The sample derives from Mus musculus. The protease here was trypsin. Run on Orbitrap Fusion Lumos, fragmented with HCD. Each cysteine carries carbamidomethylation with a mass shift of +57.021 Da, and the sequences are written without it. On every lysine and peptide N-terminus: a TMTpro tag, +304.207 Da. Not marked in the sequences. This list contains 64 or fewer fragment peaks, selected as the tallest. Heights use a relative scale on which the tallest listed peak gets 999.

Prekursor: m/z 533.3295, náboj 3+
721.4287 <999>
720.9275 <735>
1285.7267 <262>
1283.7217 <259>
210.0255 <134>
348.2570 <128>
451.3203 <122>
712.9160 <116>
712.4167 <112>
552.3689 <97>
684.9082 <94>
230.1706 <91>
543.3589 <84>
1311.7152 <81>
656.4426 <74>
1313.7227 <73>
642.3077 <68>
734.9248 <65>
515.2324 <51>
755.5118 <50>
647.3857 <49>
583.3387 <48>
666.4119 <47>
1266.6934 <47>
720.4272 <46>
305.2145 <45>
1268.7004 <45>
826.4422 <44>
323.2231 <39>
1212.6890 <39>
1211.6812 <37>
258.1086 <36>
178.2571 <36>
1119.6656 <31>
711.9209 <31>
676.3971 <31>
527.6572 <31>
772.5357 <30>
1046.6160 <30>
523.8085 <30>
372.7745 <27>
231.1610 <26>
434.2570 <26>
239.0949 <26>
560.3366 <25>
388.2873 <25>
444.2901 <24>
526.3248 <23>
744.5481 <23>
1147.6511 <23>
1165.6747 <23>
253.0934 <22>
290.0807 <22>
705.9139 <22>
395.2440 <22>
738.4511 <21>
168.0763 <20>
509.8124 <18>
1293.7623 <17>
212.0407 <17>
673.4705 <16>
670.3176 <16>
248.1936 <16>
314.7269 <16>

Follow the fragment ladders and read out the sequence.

The precursor is at m/z 533.3295, its charge is 3+, and its neutral mass is 1596.967 Da.

The y ladder begins at 19.018 (water plus a proton) and is read from the C-terminus:
y1 451.3203: +432.3025 = K(+304.21)
y2 552.3689: +101.0486 = T
y3 666.4119: +114.0430 = N
y4 826.4422: +160.0303 = C(+57.02)
Delta (MH+ - last y): 771.53 = a gap of unknown composition

b ions, from the N-terminus, starting at a proton (1.007):
b? 673.4705: +672.4632 = a gap of unknown composition
b? 772.5357: +99.0652 = V
b? 1046.6160: +274.0803 = a gap that fits C(+57.02) + N (order open)
b? 1147.6511: +101.0351 = T
The gap from the last b ion to the whole peptide (MH+, less water) is 432.31, which corresponds to K(+304.21)

These singly charged ions give only part of the sequence: [gap 672.4632]VCNTK.

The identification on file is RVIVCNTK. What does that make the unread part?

- (+304.21)-RVI: calculated 672.461, observed 672.4632
The peptide's calculated mass is 1596.963 Da.

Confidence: firm, 99%
Annotation: 451.3203 (y1); 552.3689 (y2); 543.3589 (b2-NH3); 656.4426 (b3-NH3); 755.5118 (b4-NH3); 666.4119 (y3); 305.2145 (cleaved tag); 826.4422 (y4); 1119.6656 (a7); 527.6572 (precursor-NH3+++); 772.5357 (b4); 1046.6160 (b6); 523.8085 (b6++); 231.1610 (b1++); 560.3366 (y7-H2O++); 1147.6511 (b7); 673.4705 (b3)